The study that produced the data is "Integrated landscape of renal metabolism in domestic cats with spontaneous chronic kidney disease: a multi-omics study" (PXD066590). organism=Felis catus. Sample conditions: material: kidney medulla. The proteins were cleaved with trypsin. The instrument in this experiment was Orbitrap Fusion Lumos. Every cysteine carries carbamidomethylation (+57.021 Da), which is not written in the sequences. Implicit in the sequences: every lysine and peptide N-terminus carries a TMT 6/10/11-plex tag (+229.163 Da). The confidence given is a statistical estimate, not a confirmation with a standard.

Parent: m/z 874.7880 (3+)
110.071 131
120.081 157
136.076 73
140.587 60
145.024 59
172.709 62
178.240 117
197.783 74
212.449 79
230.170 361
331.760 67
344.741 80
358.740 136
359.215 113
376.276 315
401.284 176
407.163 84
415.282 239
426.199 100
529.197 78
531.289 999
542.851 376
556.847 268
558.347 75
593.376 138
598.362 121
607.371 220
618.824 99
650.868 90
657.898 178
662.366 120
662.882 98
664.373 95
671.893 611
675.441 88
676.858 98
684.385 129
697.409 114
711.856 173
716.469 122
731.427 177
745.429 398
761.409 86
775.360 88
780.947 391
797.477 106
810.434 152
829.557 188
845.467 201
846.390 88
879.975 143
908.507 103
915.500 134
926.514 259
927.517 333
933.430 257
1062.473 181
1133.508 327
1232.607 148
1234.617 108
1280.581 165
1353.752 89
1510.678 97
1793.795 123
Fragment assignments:
120.081,imm(F)
230.170,tag ion
358.740,b2++
359.215,b1
415.282,b3++
531.289,y5
556.847,b5++
598.362,b6-H2O++
607.371,b6++
662.882,b7-H2O++
671.893,b7++
716.469,b2
745.429,b8++
775.360,y7
780.947,b9++
829.557,b3
845.467,b10++
846.390,y8
879.975,b11-H2O++
915.500,b12-H2O++
933.430,y9
1062.473,y10
1133.508,y11
1280.581,y12
1510.678,y14
1793.795,y16
Shortlist:
* EKLPWTEFAESAEDGPTTR, 99%
PTMs: only the fixed ones; Formula: C111[13C]8H182N26[15N]2O38; Monoisotopic mass: 2621.3379 Da; Mass error: +1.6 ppm; Share of listed intensity explained: 56%; Organism: Felis catus